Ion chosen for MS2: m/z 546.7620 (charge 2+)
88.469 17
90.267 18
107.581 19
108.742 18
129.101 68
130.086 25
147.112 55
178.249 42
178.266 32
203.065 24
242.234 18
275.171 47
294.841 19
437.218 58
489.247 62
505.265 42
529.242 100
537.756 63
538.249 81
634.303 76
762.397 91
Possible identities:
- DSQKETEGAK | secure
PTMs: none; Formula: C43H73N13O20; Matched intensity: 71%; Observed mass: 1091.509 Da; Order not shown by the fragments: T6-E7, G8-A9
Peak labels: 762.397 [y7], 538.249 [parent-NH3^2+], 634.303 [y6], 129.101 [y1-H2O], 537.756 [parent-H2O^2+], 489.247 [y9^2+], 437.218 [y8-NH3^2+], 147.112 [y1], 275.171 [y3], 505.265 [y5], 130.086 [y1-NH3], 203.065 [b2]

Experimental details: Sample details: organism: Saccharomyces cerevisiae. The digesting enzyme was trypsin. The peptide ions were fragmented by HCD.